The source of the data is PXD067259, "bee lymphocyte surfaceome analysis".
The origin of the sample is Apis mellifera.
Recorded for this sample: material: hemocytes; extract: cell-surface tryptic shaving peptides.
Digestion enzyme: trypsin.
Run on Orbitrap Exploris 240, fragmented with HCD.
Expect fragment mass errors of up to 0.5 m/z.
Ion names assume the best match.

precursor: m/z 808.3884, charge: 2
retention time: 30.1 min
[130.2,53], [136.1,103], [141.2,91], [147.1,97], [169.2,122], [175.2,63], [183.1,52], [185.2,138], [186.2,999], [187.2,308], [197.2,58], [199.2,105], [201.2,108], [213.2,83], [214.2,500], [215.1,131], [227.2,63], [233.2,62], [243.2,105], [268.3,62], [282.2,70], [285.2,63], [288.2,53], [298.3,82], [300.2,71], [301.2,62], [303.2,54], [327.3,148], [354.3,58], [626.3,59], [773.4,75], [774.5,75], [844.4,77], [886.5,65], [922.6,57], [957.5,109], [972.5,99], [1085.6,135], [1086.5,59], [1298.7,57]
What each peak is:
214.2,b2
327.3,b3
1298.7,b12
300.2,y3-H2O
197.2,b2-NH3
186.2,a2
Candidate peptides:
  NVLSANTDHFAQIEG, probability 0.60
  anything else, probability 0.40
Observed mass: 1614.762 Da